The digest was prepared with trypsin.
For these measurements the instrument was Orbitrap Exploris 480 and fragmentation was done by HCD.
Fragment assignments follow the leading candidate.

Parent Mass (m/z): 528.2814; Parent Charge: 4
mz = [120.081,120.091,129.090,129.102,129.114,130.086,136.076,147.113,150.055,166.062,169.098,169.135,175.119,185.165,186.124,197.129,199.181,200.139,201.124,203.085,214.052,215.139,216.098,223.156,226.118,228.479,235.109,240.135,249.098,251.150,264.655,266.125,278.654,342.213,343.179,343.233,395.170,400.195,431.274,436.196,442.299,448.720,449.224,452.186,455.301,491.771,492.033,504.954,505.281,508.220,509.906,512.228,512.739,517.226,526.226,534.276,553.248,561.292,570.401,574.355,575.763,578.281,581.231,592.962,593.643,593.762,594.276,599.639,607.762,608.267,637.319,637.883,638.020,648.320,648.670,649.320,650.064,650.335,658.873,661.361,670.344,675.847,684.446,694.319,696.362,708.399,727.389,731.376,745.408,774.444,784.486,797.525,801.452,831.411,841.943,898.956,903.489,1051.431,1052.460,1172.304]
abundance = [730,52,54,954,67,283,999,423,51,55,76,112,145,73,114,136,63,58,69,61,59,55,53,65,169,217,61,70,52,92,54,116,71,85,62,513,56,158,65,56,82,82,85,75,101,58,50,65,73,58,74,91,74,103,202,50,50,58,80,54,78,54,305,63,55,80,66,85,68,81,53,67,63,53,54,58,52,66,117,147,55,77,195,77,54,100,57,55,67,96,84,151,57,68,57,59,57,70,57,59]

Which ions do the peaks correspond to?
136.08 -> imm Y; 129.10 -> y1-H2O; 343.23 -> y3; 147.11 -> y1; 130.09 -> y1-NH3; 526.23 -> b10^2+; 684.45 -> y6; 797.53 -> y7; 517.23 -> b10-H2O^2+; 455.30 -> int(VLNK); 342.21 -> int(NKV); 442.30 -> y4; 608.27 -> b11^2+ M+1; 570.40 -> y5; 607.76 -> b11^2+; 637.88 -> y12^2+; 216.10 -> int(SGA)

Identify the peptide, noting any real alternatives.
M[Oxidation]M[Oxidation]SKPQTSGAYVLNKVPVK (prob. 0.99)

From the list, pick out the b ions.
b10 and b11.